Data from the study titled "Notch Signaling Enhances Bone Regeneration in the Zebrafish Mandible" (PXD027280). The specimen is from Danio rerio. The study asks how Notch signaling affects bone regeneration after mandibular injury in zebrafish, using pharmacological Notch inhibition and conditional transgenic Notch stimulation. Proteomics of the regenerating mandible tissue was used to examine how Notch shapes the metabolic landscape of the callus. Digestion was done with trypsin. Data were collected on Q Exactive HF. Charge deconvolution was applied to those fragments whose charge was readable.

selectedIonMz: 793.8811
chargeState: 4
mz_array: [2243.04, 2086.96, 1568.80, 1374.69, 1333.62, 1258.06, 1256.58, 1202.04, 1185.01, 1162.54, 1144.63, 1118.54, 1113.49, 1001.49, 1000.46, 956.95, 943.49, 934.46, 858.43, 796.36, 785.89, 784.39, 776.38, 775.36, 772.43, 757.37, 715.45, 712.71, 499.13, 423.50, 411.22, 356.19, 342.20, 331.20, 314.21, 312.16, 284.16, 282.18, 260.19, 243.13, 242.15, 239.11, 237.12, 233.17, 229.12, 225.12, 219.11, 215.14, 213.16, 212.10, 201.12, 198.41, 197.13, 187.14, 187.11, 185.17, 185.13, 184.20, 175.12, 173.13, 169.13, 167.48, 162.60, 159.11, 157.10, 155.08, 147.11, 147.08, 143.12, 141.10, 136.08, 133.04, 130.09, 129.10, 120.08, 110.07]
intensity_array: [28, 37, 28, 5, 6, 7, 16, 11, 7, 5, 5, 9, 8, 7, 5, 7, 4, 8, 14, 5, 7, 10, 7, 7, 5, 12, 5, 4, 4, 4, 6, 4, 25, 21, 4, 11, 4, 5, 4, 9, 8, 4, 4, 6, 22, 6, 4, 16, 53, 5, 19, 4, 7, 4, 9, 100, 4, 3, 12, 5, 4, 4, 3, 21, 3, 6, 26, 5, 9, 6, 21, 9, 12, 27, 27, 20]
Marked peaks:
y1: 147.11
y7: 757.37
y8: 858.43
y11: 1256.58
y17++: 956.95
y18++: 1000.46
y19: 2086.96
y21: 2243.04
y22++: 1202.04
b2: 213.16
b3: 342.20
y1-H2O: 129.10
y1-NH3: 130.09
y23-NH3++: 1258.06
b15-H2O++: 784.39
a2: 185.17
a3: 314.21
internal GV: 157.10
internal SV-CO: 159.11
internal LS-CO: 173.13
internal SV: 187.11
internal LS: 201.12
internal EL-CO: 215.14
internal AF: 219.11
internal EL-H2O: 225.12
internal VE: 229.12
internal HT: 239.11
internal EL: 243.13
H immonium: 110.07
F immonium: 120.08
C(cam) immonium: 133.04
Candidate: IVELSVEC[Carbamidomethyl]GVSSSHTAFIC[Carbamidomethyl]THTHSGETVK (highly likely)
PTMs: carbamidomethylation on C8 and carbamidomethylation on C19 | Formula: C134H214N38O47S2 | Error: -0.4 ppm | Explained intensity: 65% | Backbone bonds with an ion: 11 of 28 | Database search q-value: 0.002 | From protein: Zgc:92481 (vwa5a, Q66HV5) | Residues: 571-599 | Species: Danio rerio | Precursor neutral mass: 3171.495 Da